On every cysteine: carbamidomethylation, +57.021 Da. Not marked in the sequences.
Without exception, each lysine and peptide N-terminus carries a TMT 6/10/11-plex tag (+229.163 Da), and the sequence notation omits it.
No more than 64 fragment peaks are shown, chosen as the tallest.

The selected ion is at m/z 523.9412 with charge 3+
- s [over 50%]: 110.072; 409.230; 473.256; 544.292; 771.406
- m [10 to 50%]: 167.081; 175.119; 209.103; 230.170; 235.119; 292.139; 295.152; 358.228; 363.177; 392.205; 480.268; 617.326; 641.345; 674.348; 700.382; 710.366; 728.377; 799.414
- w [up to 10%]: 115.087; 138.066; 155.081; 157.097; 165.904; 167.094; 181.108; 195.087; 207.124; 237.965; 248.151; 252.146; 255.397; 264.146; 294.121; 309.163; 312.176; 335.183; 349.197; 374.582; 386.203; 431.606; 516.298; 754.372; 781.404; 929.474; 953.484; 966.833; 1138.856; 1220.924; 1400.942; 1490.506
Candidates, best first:
* QDAPSAPGHAPHR | 99%
PTMs: only the fixed ones
Chemical formula: C64[13C]4H105N22[15N]O20
Mass error: +0.4 ppm
Matched intensity: 91%
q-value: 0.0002
Protein match: Serine/threonine-protein kinase D2 (PRKD2, Q9BZL6)
Position in protein: 514-526
Peak labels:
110.072 → immonium H
155.081 → internal PG
167.094 → internal GH-28
175.119 → y1
181.108 → internal HA-28
195.087 → internal GH
207.124 → internal PH-28
209.103 → internal HA
230.170 → tag ion
235.119 → internal PH
292.139 → internal PGH
295.152 → y2-17
309.163 → y5(2+)
312.176 → y2
358.228 → b1
363.177 → internal APGH
386.203 → y7(2+)
392.205 → y3-17
409.230 → y3
473.256 → b2
480.268 → y4
516.298 → a3
544.292 → b3
617.326 → y5
641.345 → b4
674.348 → y6
700.382 → a5
710.366 → b5-18
728.377 → b5
754.372 → y7-17
771.406 → y7
781.404 → b6-18
799.414 → b6
929.474 → y9
953.484 → b8

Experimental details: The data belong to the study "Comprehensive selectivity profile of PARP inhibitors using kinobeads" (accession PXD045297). Organism(s): Homo sapiens. Recorded for this sample: material: lysate mix of HEK293, K-562, HepG2 cells and placenta; method: kinobeads pull-down, TMT labelled. Protease for the digest: trypsin.